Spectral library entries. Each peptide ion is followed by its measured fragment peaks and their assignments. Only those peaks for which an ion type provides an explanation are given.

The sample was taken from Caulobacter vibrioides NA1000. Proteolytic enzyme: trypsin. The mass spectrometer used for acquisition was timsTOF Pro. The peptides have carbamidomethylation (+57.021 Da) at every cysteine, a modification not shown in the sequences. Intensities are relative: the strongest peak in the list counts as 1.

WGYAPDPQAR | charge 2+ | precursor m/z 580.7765
- 683.347  1.000 <y6+>
- 471.266  0.643 <y4+>
- 754.380  0.511 <y7+>
- 407.171  0.222 <b3+>
- 974.475  0.100 <y9+>
- 917.438  0.093 <y8+>
- 478.212  0.071 <b4+>
- 379.175  0.056 <a3+>
- 666.314  0.047 <y6-NH3+>
- 450.213  0.043 <a4+>
- 586.287  0.043 <y5+>
- 244.108  0.041 <b2+>
- 389.154  0.041 <b3-H2O+>
How sure: firm, 99%

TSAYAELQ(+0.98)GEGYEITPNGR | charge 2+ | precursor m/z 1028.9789
- 623.267  1.000 <b6+>
- 443.232  0.622 <y4+>
- 925.922  0.503 <y17-H2O++>
- 544.280  0.457 <y5+>
- 494.222  0.344 <b5+>
- 736.355  0.324 <b7+>
- 1051.444  0.298 <b10+>
- 865.399  0.285 <b8+>
- 949.482  0.225 <y8+>
- 1634.782  0.192 <y15+>
- 1117.539  0.159 <y10-H2O+>
- 786.398  0.113 <y7+>
How sure: good, 85%
Other possibilities: TSAYAELQGEGYEITPNGR with an M+1 precursor [speculative, 10%]

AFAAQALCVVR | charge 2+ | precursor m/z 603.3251
- 717.406  1.000 <y6+>
- 845.464  0.803 <y7+>
- 916.502  0.653 <y8+>
- 646.368  0.648 <y5+>
- 987.538  0.509 <y9+>
- 533.283  0.340 <y4+>
- 290.147  0.270 <b3+>
- 361.184  0.180 <b4+>
- 219.111  0.152 <b2+>
- 1134.604  0.136 <y10+>
- 560.282  0.102 <b6+>
- 899.471  0.097 <y8-NH3+>
- 970.513  0.083 <y9-NH3+>
- 489.246  0.076 <b5+>
- 567.806  0.064 <y10++>
- 373.254  0.063 <y3+>
- 342.175  0.058 <int. AAQA>
- 271.137  0.057 <int. AAQ>
- 274.185  0.057 <y2+>
- 458.753  0.035 <y8++>
- 673.368  0.032 <b7+>
- 333.191  0.029 <a4+>
- 532.282  0.026 <a6+>
- 543.249  0.021 <b6-NH3+>
- 700.387  0.020 <y6-NH3+>
- 656.337  0.020 <b7-NH3+>
- 594.323  0.018 <precursor-H2O++>
- 833.397  0.017 <b8+>
How sure: firm, 99%

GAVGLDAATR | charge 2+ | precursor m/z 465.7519
- 703.370  1.000 <y7+>
- 533.266  0.361 <y5+>
- 418.240  0.218 <y4+>
- 646.345  0.139 <y6+>
- 802.443  0.126 <y8+>
- 347.198  0.055 <y3+>
- 456.749  0.029 <precursor-H2O++>
- 385.208  0.025 <int. VGLD>
- 686.337  0.019 <y7-NH3+>
- 259.138  0.019 <y2-NH3+>
- 330.172  0.017 <y3-NH3+>
- 276.161  0.013 <y2+>
How sure: firm, 99%